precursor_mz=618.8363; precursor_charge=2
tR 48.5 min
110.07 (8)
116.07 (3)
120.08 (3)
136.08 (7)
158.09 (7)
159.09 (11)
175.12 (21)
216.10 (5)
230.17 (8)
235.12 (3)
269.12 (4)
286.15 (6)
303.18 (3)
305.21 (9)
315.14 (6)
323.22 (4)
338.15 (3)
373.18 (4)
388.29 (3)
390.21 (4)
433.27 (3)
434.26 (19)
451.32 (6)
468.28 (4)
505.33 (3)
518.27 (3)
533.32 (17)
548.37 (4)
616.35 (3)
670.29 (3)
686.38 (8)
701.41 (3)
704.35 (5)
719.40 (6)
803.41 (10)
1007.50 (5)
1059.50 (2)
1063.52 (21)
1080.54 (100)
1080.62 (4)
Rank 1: (+304.21)-EVWQSQR, probability 0.99
Modified residues: a TMTpro tag on the N-terminus | Formula: C48[13C]7H86N14[15N]2O16 | Calculated monoisotopic mass: 1235.6583 Da | Precursor error: -0.2 ppm | Intensity explained: 36% | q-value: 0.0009 | Source protein: Aftiphilin (Aftph, Q80WT5) | Organism: Mus musculus | Neutral mass: 1235.658 Da | Order not fixed by the main ion series: none
Labelled peaks:
175.12 y1
303.18 y2
390.21 y3
518.27 y4
704.35 y5
803.41 y6
434.26 b1
533.32 b2
719.40 b3
158.09 y1-NH3
286.15 y2-NH3
373.18 y3-NH3
505.33 a2
159.09 immonium W
305.21 whole tag

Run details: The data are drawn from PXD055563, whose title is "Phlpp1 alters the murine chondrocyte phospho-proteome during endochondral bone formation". The biological source of the sample is Mus musculus. Sample details: material: chondrocytes; extract: total protein (unenriched); fraction: 12. Digested with trypsin. What were the spectra measured on? Orbitrap Fusion Lumos.